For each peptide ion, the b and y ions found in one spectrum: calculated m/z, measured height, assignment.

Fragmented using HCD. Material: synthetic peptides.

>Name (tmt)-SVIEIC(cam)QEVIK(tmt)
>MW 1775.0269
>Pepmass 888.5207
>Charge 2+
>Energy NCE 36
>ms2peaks
658.397 [100] b4
376.276 [81] y1
416.271 [71] b2
529.355 [47] b3
489.360 [46] y2
771.481 [46] b5
317.202 [45] b1
1005.560 [43] y6
1188.613 [39] b8
588.428 [32] y3
1118.644 [28] y7
1247.687 [26] y8
1287.682 [25] b9
1360.771 [22] y9
717.471 [21] y4
931.512 [20] b6
1400.766 [17] b10
845.529 [15] y5
1059.571 [13] b7
1459.839 [8] y10

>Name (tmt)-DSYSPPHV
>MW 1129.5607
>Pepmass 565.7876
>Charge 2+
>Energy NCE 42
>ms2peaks
682.325 [100] b4
595.292 [33] b3
432.229 [17] b2
255.145 [14] y2
352.198 [10] y3
449.251 [9] y4
345.197 [8] b1
350.177 [3] y6^2+
779.377 [1] b5

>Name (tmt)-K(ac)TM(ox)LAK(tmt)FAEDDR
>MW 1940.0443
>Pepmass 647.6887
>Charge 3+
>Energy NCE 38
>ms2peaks
290.146 [100] y2
175.119 [56] y1
400.276 [13] b1
648.359 [11] b3
405.173 [6] y3
501.323 [4] b2
647.354 [4] y9^2+
826.460 [4] b10^2+
590.812 [2] y8^2+
595.373 [2] b6^2+
605.253 [2] y5
752.321 [2] y6
324.683 [1] b3^2+
555.293 [1] y7^2+
883.974 [1] b11^2+

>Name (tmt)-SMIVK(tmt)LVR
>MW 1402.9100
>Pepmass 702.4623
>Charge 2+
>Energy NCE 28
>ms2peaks
175.119 [100] y1
615.406 [53] b7^2+
565.872 [43] b6^2+
317.202 [38] b1
448.243 [38] b2
561.327 [32] b3
1087.722 [31] y7
660.395 [30] b4
509.330 [28] b5^2+
1130.737 [27] b6
1017.653 [23] b5
956.682 [22] y6
843.598 [18] y5
744.529 [14] y4
274.187 [13] y2
387.271 [10] y3
544.365 [9] y7^2+